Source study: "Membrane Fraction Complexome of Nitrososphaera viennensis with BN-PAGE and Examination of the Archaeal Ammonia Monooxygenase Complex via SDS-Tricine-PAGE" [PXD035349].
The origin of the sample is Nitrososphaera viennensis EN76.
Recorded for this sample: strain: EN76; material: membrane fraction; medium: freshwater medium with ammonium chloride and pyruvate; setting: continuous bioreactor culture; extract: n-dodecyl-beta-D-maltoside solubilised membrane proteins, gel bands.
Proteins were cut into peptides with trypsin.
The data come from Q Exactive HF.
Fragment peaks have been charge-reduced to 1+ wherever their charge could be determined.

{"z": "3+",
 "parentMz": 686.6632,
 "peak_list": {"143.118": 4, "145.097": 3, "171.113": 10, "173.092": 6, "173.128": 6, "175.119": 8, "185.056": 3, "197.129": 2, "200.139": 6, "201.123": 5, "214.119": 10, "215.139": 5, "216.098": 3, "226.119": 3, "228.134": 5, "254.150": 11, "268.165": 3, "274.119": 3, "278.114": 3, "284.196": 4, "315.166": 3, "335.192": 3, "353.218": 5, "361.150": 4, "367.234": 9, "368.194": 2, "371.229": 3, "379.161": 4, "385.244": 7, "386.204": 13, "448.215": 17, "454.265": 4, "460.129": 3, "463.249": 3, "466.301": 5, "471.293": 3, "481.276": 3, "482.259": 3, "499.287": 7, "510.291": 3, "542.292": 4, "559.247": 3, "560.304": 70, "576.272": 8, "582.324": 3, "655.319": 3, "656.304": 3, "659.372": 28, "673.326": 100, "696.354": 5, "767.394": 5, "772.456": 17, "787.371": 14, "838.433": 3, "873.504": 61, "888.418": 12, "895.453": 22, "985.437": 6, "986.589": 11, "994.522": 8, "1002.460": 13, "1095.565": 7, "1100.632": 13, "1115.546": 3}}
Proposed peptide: VAITVN(deam)DNDLNTNPQGTDR (50%); VAITVNDN(deam)DLNTNPQGTDR (45%)
Localization is not certain.
Protein match: Uncharacterized protein (NVIE_016740, A0A060HS03) | Residues: 849-867 | Neutral mass: 2056.968 Da
Annotation, assuming the first: a2 at 143.12 | b2 at 171.11 | y1 at 175.12 | y4-NH3 2+ at 216.10 | b3 at 284.20 | b4-H2O at 367.23 | b4 at 385.24 | y4 at 448.22 | int(N(deam)DND) at 460.13 | b5-H2O at 466.30 | y5-NH3 at 559.25 | y5 at 576.27 | y6-H2O at 655.32 | y6-NH3 at 656.30 | y6 at 673.33 | b7-H2O at 696.35 | y7 at 787.37 | y8 at 888.42 | y9-NH3 at 985.44 | y9 at 1002.46 | y10 at 1115.55